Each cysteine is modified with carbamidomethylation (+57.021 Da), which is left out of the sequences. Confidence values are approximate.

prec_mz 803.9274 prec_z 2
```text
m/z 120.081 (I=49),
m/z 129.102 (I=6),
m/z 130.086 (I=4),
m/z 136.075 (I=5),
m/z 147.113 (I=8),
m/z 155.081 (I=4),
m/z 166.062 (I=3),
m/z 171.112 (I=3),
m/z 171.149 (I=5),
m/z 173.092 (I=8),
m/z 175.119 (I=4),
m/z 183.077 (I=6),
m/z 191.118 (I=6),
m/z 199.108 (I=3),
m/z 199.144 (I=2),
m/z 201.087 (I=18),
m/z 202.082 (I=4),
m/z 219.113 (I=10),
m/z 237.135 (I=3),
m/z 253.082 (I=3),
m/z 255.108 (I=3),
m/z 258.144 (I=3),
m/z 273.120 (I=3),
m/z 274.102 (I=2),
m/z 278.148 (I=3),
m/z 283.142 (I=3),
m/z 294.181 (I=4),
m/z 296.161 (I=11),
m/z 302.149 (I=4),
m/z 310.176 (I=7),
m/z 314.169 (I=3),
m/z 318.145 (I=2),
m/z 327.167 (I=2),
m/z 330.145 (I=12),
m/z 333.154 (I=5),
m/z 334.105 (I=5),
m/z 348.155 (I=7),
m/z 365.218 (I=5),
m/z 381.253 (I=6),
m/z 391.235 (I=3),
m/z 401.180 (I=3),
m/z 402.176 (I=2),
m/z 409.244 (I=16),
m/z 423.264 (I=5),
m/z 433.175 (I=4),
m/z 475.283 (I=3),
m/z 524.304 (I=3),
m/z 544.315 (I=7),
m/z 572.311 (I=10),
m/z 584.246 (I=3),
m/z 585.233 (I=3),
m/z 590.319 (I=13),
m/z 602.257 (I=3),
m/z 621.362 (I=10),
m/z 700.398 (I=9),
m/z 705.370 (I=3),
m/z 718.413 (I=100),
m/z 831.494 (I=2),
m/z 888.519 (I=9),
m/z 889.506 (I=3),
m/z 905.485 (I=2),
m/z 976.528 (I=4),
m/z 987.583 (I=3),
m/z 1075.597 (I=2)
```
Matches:
- EAFANSVGIPPTLYK 0.99
Modified residues: none
Error: -0.0 ppm
Backbone bonds with an ion: 11 of 14
Taxon: Proteus mirabilis
Observed mass: 1605.840 Da
Residues whose order the peaks leave open: E1-A2, A4-S6
Peak annotations: {"F immonium": 120.081, "y1-H2O": 129.102, "y1-NH3": 130.086, "Y immonium": 136.075, "y1": 147.113, "internal GI": 171.112, "a2": 173.092, "b2-H2O": 183.077, "internal AF-CO": 191.118, "internal PT": 199.108, "b2": 201.087, "internal NS": 202.082, "internal AF": 219.113, "internal ANS-H2O": 255.108, "internal ANS": 273.120, "internal PPT-H2O": 278.148, "internal PPT": 296.161, "y2": 310.176, "b3-H2O": 330.145, "internal FAN": 333.154, "b3": 348.155, "internal GIPP": 365.218, "b4-H2O": 401.180, "internal IPPT": 409.244, "y3": 423.264, "y4": 524.304, "internal PPTLY": 572.311, "b6-H2O": 602.257, "y5": 621.362, "y6-H2O": 700.398, "y6": 718.413, "y7": 831.494, "y8": 888.519, "y9": 987.583}

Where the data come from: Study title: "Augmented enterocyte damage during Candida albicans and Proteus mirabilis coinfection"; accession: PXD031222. Organisms in this study: Candida albicans and Proteus mirabilis HI4320. The study asks why coinfection of enterocytes with Candida albicans and Proteus mirabilis causes more host cell damage than either microbe alone. For proteomics, P. mirabilis was grown in plain cell culture medium (KBM) or in Candida-conditioned KBM (CCM) for 5 h. Bacterial pellets (proteome) and supernatants (secretome) were analysed to compare hemolysin HpmA abundance. Conditions of this sample: strain: HI4320; medium: KBM cell culture medium; treatment: none (unconditioned medium); time: 5 h. Proteolysis was carried out with trypsin. Recorded on Q Exactive HF.